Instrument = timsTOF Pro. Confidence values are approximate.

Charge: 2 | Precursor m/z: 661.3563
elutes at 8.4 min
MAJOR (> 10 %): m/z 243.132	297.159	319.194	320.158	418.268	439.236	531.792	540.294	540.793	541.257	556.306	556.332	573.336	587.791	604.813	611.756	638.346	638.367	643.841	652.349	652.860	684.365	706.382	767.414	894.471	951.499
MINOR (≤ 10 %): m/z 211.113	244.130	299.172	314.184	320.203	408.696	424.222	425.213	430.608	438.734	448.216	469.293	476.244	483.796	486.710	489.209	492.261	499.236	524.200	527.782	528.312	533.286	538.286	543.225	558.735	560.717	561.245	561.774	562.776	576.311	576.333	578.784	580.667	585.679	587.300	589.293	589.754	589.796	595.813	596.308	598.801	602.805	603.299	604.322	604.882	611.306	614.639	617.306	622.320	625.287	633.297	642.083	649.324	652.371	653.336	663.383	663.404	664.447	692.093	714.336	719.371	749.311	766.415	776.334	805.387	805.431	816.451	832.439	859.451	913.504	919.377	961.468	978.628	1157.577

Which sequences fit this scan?
- IEKGQQGYVATK	secure, 99%

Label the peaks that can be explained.
243.13 -> b2; 319.19 -> y3; 320.16 -> int(GYV); 418.27 -> y4; 438.73 -> y8-H2O 2+; 448.22 -> int(QGYV); 476.24 -> y9 2+; 528.31 -> a5; 531.79 -> y10-NH3 2+; 540.29 -> y10 2+; 540.79 -> y10 2+ isotope; 556.31 -> b5; 595.81 -> y11-H2O 2+; 596.31 -> y11-NH3 2+; 604.81 -> y11 2+; 638.35 -> y6; 652.35 -> p-H2O 2+; 684.37 -> b6; 766.42 -> y7; 894.47 -> y8; 951.50 -> y9; 1157.58 -> b11-H2O